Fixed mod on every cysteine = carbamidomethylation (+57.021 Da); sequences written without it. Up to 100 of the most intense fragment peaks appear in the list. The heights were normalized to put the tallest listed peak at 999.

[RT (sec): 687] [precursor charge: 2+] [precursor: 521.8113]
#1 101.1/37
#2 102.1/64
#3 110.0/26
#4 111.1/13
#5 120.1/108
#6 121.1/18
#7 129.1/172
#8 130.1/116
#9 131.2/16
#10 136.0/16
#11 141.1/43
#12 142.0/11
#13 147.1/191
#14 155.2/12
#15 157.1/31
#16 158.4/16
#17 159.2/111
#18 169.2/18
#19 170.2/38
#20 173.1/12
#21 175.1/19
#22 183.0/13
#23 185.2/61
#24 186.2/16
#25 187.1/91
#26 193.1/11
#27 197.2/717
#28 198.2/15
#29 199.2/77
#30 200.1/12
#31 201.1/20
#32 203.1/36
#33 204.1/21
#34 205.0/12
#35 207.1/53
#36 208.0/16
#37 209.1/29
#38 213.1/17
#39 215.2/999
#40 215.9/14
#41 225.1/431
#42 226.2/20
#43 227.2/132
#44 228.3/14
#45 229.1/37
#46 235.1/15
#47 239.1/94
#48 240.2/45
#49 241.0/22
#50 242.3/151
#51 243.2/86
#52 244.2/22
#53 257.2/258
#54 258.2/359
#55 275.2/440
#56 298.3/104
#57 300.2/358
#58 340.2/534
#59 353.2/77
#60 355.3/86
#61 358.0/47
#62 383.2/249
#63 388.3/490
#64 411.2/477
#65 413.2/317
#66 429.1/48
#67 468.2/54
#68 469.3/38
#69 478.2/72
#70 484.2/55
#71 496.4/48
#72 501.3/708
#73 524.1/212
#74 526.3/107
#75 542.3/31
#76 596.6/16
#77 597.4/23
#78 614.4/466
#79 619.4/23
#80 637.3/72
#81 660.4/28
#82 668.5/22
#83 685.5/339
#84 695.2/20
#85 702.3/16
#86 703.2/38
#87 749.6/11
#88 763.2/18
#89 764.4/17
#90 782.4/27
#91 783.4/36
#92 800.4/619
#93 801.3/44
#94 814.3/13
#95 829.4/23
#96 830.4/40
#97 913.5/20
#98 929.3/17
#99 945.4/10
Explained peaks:
ion	m/z
y_1+ +K	147.1
y_2+ +Q	275.2
y_3+ +I	388.3
y_4+ +L	501.3
y_5+ +L	614.4
y_6+ +A	685.5
y_7+ +D	800.4
b_3+ +ELD	358.0
b_4+ +A	429.1
b_5+ +L	542.3
y_1-H2O+	129.1
y_2-H2O+	257.2
y_2-NH3+	258.2
y_4-NH3+	484.2
y_5-NH3+	597.4
y_6-NH3+	668.5
y_7-H2O+	782.4
y_7-NH3+	783.4
b_2-H2O+	225.1
b_3-H2O+	340.2
b_4-H2O+	411.2
b_6-H2O+	637.3
a_1+	102.1
a_2+	215.2
y_7+ isotope	801.3
Proposed peptide: ELDALLIQK, 99%
Calculated mass: 1041.6070 Da | Precursor mass error: +1.0 ppm | Bonds covered: 7 of 8 | Stretches of unproven order: E1-L2

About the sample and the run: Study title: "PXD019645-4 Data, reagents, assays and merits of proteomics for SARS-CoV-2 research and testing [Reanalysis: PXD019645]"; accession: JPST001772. Protease: trypsin. Data acquired on Orbitrap Fusion Lumos. Fragment tolerance: 0.5 m/z.